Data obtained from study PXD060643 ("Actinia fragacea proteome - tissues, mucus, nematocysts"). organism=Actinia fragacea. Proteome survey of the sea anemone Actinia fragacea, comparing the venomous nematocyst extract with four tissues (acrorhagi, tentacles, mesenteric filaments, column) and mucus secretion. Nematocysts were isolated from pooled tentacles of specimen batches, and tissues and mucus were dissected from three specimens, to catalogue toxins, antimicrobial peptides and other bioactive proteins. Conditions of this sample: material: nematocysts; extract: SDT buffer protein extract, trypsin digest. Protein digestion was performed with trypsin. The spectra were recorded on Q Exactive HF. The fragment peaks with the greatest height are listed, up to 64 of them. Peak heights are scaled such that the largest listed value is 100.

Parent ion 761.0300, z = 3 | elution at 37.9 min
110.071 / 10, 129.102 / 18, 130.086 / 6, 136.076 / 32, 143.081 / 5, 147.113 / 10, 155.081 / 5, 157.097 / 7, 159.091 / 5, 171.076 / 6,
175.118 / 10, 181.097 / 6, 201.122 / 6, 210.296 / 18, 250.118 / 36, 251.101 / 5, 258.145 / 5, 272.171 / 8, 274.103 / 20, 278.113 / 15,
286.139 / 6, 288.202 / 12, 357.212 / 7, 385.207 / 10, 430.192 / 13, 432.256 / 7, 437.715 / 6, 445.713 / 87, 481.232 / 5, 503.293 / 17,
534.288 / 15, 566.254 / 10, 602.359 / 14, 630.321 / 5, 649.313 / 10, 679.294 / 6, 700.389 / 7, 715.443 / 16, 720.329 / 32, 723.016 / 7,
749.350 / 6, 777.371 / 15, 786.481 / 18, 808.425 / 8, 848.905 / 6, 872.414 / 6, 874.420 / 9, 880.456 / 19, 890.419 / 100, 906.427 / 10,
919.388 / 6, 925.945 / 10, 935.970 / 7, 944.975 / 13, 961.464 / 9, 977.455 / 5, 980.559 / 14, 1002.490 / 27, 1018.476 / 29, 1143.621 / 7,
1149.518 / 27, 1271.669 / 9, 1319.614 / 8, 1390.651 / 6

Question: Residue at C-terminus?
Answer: Arginine (R).

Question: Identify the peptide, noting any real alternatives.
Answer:
1. NYDEGSTDKQYGHALVAGISR - 99%

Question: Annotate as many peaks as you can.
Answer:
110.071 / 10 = imm H, 129.102 / 18 = unknown, 130.086 / 6 = unknown, 136.076 / 32 = imm Y, 143.081 / 5 = unknown, 147.113 / 10 = unknown, 155.081 / 5 = unknown, 157.097 / 7 = unknown, 159.091 / 5 = unknown, 171.076 / 6 = unknown,
175.118 / 10 = y1, 181.097 / 6 = unknown, 201.122 / 6 = unknown, 210.296 / 18 = unknown, 250.118 / 36 = a2, 251.101 / 5 = unknown, 258.145 / 5 = int. GIS, 272.171 / 8 = unknown, 274.103 / 20 = int. EGS, 278.113 / 15 = b2,
286.139 / 6 = unknown, 288.202 / 12 = unknown, 357.212 / 7 = unknown, 385.207 / 10 = unknown, 430.192 / 13 = unknown, 432.256 / 7 = y4, 437.715 / 6 = unknown, 445.713 / 87 = unknown, 481.232 / 5 = unknown, 503.293 / 17 = y5,
534.288 / 15 = unknown, 566.254 / 10 = unknown, 602.359 / 14 = y6, 630.321 / 5 = y18^3, 649.313 / 10 = unknown, 679.294 / 6 = unknown, 700.389 / 7 = y13^2, 715.443 / 16 = y7, 720.329 / 32 = unknown, 723.016 / 7 = y20^3,
749.350 / 6 = unknown, 777.371 / 15 = unknown, 786.481 / 18 = y8, 808.425 / 8 = y15^2, 848.905 / 6 = unknown, 872.414 / 6 = unknown, 874.420 / 9 = unknown, 880.456 / 19 = y17^2, 890.419 / 100 = unknown, 906.427 / 10 = unknown,
919.388 / 6 = unknown, 925.945 / 10 = unknown, 935.970 / 7 = y18-18^2, 944.975 / 13 = y18^2, 961.464 / 9 = unknown, 977.455 / 5 = unknown, 980.559 / 14 = y10, 1002.490 / 27 = y19^2, 1018.476 / 29 = unknown, 1143.621 / 7 = y11,
1149.518 / 27 = unknown, 1271.669 / 9 = y12, 1319.614 / 8 = unknown, 1390.651 / 6 = unknown